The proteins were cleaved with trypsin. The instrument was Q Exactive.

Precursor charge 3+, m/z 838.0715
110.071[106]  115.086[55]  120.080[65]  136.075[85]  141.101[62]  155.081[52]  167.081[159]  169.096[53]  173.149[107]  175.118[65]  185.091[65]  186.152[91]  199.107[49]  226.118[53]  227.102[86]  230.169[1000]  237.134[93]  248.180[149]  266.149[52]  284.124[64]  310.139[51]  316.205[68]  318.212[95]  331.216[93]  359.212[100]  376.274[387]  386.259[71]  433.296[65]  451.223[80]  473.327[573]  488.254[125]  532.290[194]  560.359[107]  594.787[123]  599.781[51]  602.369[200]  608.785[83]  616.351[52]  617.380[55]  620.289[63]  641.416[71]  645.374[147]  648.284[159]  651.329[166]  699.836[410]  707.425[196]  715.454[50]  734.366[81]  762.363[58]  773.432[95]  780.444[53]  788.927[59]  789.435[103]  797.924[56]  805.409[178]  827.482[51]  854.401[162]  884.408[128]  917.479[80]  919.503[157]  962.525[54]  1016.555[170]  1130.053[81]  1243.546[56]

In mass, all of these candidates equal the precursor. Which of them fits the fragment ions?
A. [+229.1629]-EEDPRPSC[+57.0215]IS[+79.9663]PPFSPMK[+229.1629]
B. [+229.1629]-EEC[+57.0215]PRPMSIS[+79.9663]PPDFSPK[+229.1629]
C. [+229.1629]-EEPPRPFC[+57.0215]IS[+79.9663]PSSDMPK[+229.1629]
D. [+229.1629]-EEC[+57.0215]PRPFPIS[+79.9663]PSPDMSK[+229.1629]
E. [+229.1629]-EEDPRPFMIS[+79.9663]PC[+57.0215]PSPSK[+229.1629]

[+229.1629]-EEC[+57.0215]PRPMSIS[+79.9663]PPDFSPK[+229.1629], choice B. Matching the b and y ions to the spectrum gives 3 for A, 11 for B, 4 for C, 5 for D and 4 for E.

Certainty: 85%
Lower-ranked matches: [+229.1629]-EEC[+57.0215]PRPMS[+79.9663]ISPPDFSPK[+229.1629] 15%
Peak assignments, taking the likeliest candidate: 120.080 (imm. F), 167.081 (int SP-H2O), 185.091 (int SP), 230.169 (whole tag), 310.139 (int PPD), 331.216 (a1), 359.212 (b1), 376.274 (y1), 451.223 (b5^2), 473.327 (y2), 488.254 (b2), 560.359 (y3), 599.781 (b8-H2O^2), 608.785 (b8^2), 620.289 (a3), 648.284 (b3), 699.836 (b10-H3PO4^2), 707.425 (y4), 805.409 (precursor-H3PO4^3), 854.401 (b13-H3PO4^2), 884.408 (b5-NH3), 919.503 (y6), 1016.555 (y7)